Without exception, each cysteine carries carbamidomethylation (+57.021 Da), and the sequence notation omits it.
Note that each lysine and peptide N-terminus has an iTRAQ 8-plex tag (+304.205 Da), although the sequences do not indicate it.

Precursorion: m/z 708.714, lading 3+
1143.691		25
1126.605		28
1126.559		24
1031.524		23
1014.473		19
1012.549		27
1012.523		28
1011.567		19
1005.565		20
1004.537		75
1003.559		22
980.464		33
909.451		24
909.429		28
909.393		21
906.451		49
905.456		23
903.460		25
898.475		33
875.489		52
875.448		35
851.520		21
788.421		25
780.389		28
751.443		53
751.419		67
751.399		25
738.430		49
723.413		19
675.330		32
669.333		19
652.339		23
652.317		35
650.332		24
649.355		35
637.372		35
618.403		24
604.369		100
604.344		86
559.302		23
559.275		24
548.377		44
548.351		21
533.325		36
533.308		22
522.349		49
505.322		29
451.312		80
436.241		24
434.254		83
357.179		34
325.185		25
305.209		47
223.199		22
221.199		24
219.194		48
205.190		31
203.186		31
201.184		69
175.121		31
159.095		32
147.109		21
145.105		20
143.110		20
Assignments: 451.312 -> y1 +K, 522.349 -> y2 +A, 637.372 -> y3 +D, 738.430 -> y4 +T, 851.520 -> y5 +L, 434.254 -> b1 +E, 533.325 -> b2 +V, 604.369 -> b3 +A, 751.419 -> b4 +F, 1012.549 -> b6 +FN, 1126.605 -> b7 +N, 505.322 -> a2
Potential peptides:
#1 EVAFFNNFLTDAK, almost certain
Formula: C85[13C]14H150N22[15N]2O27
Calculated mass: 2123.1513 Da
Bonds covered: 11 of 12
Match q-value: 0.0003
Protein match: Arsenite-resistance protein 2 (SRRT, A0ABI7W8R1)
Residues: 745-757
Organism: Felis catus
Neutral mass: 2123.120 Da

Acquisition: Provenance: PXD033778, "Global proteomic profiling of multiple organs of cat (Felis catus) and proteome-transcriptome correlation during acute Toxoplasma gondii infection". The sample was obtained from Felis catus. The sample: time: 7 days post-infection. Proteolysis: trypsin. MS/MS acquired on TripleTOF 5600.